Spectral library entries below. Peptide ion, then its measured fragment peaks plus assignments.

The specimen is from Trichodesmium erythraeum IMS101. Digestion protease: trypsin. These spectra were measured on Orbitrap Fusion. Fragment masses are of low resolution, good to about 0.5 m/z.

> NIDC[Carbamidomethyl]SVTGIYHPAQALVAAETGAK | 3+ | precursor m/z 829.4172
<pre>
141.13	9
154.99	16
183.01	14
200.13	100 a(2) or y(2)-H2O
201.08	21
228.06	30 b(2)
229.08	11
272.06	18
275.13	9 y(3)
276.00	15
284.05	12
300.05	10
301.05	9
343.05	21 b(3)
345.07	14
353.01	9
376.18	27 y(4)
424.14	9
440.11	15
444.13	12
481.17	13
505.18	9 y(5)
544.22	12
554.11	10
572.16	14 b(5)-H2O
576.26	21 y(6)
580.28	12
605.66	10
647.26	21 y(7)
648.25	9 y(7) isotope
673.72	10
682.28	12 y(14)++
695.47	10
700.44	10
709.34	14
746.46	13 y(8)
772.15	19
780.35	10
799.21	9
802.65	12
812.10	12
820.60	11 y(16)++
821.18	15
848.87	10 y(17)++
849.29	15
859.34	10 y(9)
887.45	10
899.40	16 y(18)++
899.82	12
900.28	14
930.38	11 y(10)
931.46	10
935.10	9
980.44	20
992.96	13 y(20)++
1051.45	12
1129.54	9 y(12)
1130.44	25
1131.01	11
1226.56	70 y(13)
1227.55	62 y(13) isotope
1228.37	13
1363.58	11 y(14)
1364.63	10 y(14) isotope
</pre>
P(correct): 0.99

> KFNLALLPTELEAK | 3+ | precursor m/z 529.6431
<pre>
129.07	14
146.85	8
197.09	10
199.10	16
200.92	8
207.07	9
218.08	19 y(2)
299.08	11
300.09	10
310.03	22
328.04	14
329.04	12
344.14	10 b(6)++
354.03	9
358.07	8
390.18	10 b(3)
394.11	39 y(7)++
394.58	32
395.09	15
412.18	14
413.14	11
441.13	18
442.09	19
447.07	9
458.21	9
460.17	28 y(4)
461.24	15
467.19	10
475.15	10
486.17	11 b(4)-NH3
487.32	10
503.19	20 b(4)
504.21	10
526.17	8
542.23	8
546.29	9 a(5)
557.21	14 b(5)-NH3
558.29	10
570.22	22
571.22	15
572.25	9
573.18	13
574.29	58 b(5)
575.25	22 b(5) isotope
576.29	9
589.25	27 y(5)
590.28	10 y(5) isotope
642.21	9
659.37	12 a(6)
660.33	11
670.27	9 b(6)-NH3
687.30	70 b(6)
688.33	54
689.29	12
690.25	37 y(6)
691.27	25
700.27	20
701.27	12
769.35	15
770.32	12
787.30	100 y(7)
788.30	66 y(7) isotope
789.27	12
800.29	14
</pre>
P(correct): 0.99